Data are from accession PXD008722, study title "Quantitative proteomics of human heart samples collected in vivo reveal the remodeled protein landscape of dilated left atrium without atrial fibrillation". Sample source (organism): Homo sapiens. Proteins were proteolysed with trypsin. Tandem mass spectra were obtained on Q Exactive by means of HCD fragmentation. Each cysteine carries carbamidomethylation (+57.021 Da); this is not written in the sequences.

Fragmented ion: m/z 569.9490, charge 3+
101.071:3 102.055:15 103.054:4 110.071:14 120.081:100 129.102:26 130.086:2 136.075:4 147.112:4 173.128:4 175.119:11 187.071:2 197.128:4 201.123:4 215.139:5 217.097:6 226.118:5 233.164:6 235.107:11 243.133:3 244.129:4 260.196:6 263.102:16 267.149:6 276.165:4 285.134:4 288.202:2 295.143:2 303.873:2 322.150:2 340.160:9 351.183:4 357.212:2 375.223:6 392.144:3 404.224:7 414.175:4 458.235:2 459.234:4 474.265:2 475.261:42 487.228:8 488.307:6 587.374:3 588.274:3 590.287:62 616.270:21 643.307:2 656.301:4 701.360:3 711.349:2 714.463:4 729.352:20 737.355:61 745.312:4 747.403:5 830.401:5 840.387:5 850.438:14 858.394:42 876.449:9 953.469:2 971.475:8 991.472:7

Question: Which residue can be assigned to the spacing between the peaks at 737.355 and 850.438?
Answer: Taking the difference yields 113.083, in agreement with leucine or isoleucine (L/I), residue mass 113.084.

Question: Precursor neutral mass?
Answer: 1706.825 Da, which is the difference m/z − 1.00728 multiplied by 3.

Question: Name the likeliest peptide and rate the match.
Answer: TTHFEIEIFDAQTR [very high]

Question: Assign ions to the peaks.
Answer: 101.071 -> imm(Q) | 102.055 -> imm(E) | 110.071 -> imm(H) | 120.081 -> imm(F) | 175.119 -> y1 | 187.071 -> int DA | 215.139 -> int EI-CO | 235.107 -> int FD-CO | 243.133 -> int EI | 263.102 -> int FD | 276.165 -> y2 | 285.134 -> int HF | 322.150 -> b3-H2O | 340.160 -> b3 | 404.224 -> y3 | 414.175 -> int HFE | 458.235 -> y4-NH3 | 459.234 -> a4 | 475.261 -> y4 | 487.228 -> b4 | 588.274 -> a5 | 590.287 -> y5 | 616.270 -> b5 | 701.360 -> a6 | 711.349 -> b6-H2O | 729.352 -> b6 | 737.355 -> y6 | 830.401 -> a7 | 840.387 -> b7-H2O | 850.438 -> y7 | 858.394 -> b7 | 953.469 -> b8-H2O | 971.475 -> b8

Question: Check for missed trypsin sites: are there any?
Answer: No missed cleavages.